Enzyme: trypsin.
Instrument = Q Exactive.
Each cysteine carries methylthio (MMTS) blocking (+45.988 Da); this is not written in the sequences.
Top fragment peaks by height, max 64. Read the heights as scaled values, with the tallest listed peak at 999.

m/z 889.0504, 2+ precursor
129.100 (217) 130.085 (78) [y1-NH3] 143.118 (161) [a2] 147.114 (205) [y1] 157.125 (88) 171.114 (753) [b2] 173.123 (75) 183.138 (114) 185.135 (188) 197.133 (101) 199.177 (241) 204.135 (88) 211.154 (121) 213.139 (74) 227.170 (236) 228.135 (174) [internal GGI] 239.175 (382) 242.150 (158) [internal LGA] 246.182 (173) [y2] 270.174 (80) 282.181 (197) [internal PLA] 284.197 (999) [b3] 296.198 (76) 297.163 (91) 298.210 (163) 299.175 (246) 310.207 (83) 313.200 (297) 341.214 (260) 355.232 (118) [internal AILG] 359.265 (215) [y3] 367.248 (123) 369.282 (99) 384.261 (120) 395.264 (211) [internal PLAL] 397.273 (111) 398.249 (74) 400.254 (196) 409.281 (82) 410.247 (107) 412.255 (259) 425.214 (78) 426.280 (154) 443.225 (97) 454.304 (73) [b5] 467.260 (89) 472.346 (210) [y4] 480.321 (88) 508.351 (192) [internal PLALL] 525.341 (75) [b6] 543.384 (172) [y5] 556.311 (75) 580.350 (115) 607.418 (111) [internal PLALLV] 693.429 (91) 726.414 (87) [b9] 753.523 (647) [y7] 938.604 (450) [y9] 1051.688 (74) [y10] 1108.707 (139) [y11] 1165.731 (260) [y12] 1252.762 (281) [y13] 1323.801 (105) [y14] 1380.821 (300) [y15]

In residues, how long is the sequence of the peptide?
Its length is 19 residues.

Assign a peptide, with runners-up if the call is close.
VAILGASGGIGQPLALLVK, 99%